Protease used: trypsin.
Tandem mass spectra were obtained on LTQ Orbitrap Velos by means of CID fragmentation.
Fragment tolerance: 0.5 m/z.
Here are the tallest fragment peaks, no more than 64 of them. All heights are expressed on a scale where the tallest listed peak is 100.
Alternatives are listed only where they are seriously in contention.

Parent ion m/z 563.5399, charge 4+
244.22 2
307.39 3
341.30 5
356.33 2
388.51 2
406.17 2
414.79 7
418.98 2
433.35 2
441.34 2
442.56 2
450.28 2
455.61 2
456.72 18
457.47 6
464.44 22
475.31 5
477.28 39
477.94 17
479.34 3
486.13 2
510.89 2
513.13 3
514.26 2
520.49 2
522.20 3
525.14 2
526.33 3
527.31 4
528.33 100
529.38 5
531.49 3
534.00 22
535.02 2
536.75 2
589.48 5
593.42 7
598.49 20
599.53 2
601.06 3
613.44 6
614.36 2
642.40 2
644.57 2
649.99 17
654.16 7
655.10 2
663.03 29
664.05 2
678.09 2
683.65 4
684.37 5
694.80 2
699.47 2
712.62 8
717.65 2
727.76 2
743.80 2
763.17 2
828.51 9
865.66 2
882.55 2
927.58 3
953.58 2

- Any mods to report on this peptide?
  No modification to report.

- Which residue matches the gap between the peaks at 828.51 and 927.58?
  The gap is 99.07, which matches valine (V), residue mass 99.07.

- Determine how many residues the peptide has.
  Number of residues: 20.

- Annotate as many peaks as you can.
  613.44,y6
477.28,y9^2 +PQD
534.00,y10^2 +L
598.49,y11^2 +E
663.03,y12^2 +E
712.62,y13^2 +V
642.40,b5
828.51,b7 +GE
927.58,b8 +V
464.44,b8^2
649.99,b11^2 +EEL
614.36,y6 iso1

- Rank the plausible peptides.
  TTRPWGEVEELPQDPKGPSK
Assignment confidence: secure, 99%

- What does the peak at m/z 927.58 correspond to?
  That peak, m/z 927.58, is b8: the first 8 residues (TTRPWGEV), charge 1+.

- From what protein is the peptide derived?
  Golgi associated RAB2 interactor family member 5B (A0A4X1UEF3), residues 748 to 767; the same sequence is also encoded elsewhere (other genes: 1).